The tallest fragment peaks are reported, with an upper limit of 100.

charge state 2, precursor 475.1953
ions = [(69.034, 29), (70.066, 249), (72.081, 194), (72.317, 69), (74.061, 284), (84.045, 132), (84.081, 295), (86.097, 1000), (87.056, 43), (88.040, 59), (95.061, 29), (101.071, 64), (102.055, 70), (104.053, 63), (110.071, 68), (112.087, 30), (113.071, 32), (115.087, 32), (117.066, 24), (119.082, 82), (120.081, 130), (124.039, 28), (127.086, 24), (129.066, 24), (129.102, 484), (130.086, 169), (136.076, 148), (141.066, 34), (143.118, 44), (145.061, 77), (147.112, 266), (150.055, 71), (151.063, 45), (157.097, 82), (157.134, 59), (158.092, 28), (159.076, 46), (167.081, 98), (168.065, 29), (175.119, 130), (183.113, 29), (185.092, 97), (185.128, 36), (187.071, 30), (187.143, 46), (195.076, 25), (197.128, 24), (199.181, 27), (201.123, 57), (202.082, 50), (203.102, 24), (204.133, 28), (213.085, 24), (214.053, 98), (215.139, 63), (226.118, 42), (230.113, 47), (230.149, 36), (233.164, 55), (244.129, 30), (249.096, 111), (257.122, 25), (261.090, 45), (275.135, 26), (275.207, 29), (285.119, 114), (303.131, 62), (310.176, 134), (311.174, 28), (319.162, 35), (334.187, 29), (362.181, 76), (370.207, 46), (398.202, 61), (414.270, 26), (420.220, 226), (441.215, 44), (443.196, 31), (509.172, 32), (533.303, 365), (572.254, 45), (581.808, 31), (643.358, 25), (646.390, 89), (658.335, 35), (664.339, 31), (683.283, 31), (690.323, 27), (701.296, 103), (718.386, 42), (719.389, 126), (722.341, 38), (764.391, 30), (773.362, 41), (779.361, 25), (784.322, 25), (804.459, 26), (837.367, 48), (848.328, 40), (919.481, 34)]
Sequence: TM[Oxidation]EMMYK
Confidence: very high, 99%
Modified residues: oxidation on M2
Monoisotopic mass: 948.3755 Da
Error: +0.6 ppm
Matched intensity: 30%
Neutral mass: 948.376 Da
Order taken from the database: none
Labelled peaks:
- 74.061: a1
- 84.045: imm E-H2O
- 84.081: imm K-NH3
- 102.055: imm E
- 104.053: imm M
- 129.102: y1-H2O
- 130.086: y1-NH3
- 136.076: imm Y
- 147.112: y1
- 185.092: b2-CH4SO
- 310.176: y2
- 441.215: y3
- 443.196: prec-CH4SO(2+)
- 509.172: b4
- 572.254: y4
- 683.283: y5-H2O
- 701.296: y5
- 848.328: y6

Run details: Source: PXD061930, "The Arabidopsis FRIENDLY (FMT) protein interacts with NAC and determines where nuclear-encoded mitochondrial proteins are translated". The sample analysed here came from Arabidopsis thaliana. Sample conditions: material: seedlings; time: 8 days growth, 6 h biotin labelling; medium: liquid medium; extract: streptavidin-purified biotinylated proteins, on-bead trypsin digest. Digestion of the proteins employed trypsin. Spectrometer: Q Exactive Plus.